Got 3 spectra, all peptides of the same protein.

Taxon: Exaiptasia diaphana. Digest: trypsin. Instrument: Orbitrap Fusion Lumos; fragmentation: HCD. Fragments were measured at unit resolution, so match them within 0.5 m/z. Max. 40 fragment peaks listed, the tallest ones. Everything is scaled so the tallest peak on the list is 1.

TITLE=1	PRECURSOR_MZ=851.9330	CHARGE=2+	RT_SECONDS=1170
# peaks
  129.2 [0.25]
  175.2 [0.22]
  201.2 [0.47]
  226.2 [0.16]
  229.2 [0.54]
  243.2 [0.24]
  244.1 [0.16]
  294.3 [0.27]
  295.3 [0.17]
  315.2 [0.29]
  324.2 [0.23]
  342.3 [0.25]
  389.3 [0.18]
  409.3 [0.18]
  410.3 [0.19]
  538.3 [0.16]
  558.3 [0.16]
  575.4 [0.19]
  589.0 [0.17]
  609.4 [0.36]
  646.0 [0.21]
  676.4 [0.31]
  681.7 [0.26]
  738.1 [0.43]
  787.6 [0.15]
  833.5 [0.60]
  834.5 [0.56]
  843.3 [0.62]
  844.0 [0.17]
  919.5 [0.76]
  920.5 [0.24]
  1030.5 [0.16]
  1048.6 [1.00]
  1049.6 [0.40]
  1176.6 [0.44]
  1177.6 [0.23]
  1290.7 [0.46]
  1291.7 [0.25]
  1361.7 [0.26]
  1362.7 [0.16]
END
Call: EVLANKENETGETIR, 99%
Fragment matches: y1 +R = 175.2, y3 +TI = 389.3, y5 +GE = 575.4, y6 +T = 676.4, y8 +NE = 919.5, y9 +E = 1048.6, y10 +K = 1176.6, y10(2+) = 589.0, y11 +N = 1290.7, y11(2+) = 646.0, y12 +A = 1361.7, y12(2+) = 681.7, y13(2+) +L = 738.1, y14(2+) +V = 787.6, b2 +EV = 229.2, b3 +L = 342.3, y5-NH3 = 558.3, y9-H2O = 1030.5, b3-H2O = 324.2, a2 = 201.2, precursor-H2O(2+) = 843.3, y8 13C = 920.5, y9 13C = 1049.6, y10 13C = 1177.6, y11 13C = 1291.7, y12 13C = 1362.7

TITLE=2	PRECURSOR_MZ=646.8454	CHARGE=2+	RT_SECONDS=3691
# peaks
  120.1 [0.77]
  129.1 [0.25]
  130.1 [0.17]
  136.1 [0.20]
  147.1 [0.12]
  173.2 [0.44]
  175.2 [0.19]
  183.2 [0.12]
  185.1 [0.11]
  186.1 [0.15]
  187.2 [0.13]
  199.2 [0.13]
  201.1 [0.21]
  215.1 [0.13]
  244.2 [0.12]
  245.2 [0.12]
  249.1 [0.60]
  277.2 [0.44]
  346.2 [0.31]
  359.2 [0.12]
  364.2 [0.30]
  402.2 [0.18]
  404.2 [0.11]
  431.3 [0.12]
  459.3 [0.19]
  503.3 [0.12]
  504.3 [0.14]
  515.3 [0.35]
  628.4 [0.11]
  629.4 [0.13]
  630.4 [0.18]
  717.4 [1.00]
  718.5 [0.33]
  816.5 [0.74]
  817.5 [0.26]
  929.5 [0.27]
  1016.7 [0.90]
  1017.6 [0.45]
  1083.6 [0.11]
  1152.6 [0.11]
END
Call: FESLVSDLINR, 99%
Fragment matches: y1 +R = 175.2, y3 +IN = 402.2, y4 +L = 515.3, y5 +D = 630.4, y6 +S = 717.4, y6(2+) = 359.2, y7 +V = 816.5, y8 +L = 929.5, y9 +S = 1016.7, b2 +FE = 277.2, b3 +S = 364.2, b3-H2O = 346.2, b4-H2O = 459.3, a2 = 249.1, y6 13C = 718.5, y7 13C = 817.5, y9 13C = 1017.6

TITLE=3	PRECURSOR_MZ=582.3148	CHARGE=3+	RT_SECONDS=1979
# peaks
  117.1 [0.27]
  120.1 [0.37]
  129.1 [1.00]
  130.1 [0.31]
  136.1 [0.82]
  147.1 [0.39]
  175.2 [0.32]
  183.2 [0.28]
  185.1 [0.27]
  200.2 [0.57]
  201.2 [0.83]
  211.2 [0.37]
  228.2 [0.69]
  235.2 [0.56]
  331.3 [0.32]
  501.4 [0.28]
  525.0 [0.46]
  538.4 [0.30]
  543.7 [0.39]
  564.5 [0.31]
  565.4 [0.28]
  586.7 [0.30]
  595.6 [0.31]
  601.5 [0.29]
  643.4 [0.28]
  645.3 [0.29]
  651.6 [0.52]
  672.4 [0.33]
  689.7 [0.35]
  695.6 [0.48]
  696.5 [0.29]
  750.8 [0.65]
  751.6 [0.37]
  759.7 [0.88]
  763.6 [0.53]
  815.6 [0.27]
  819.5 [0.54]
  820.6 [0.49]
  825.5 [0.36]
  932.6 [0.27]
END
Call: VQQTVQEIFGRQPSK, 99%
Fragment matches: y1 +K = 147.1, y3 +PS = 331.3, y6 +GRQ = 672.4, y7 +F = 819.5, y8 +I = 932.6, y10(2+) +QE = 595.6, y11(2+) +V = 645.3, y12(2+) +T = 695.6, y13(2+) +Q = 759.7, b2 +VQ = 228.2, y1-H2O = 129.1, a2 = 200.2, imm F = 120.1

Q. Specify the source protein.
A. Stress-70 protein, mitochondrial (A0A913WPM3).

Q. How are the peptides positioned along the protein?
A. FESLVSDLINR (357-367), VQQTVQEIFGRQPSK (401-415), EVLANKENETGETIR (626-640).

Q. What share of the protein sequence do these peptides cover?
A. The peptides include 41 of the 689 residues of the protein (6%).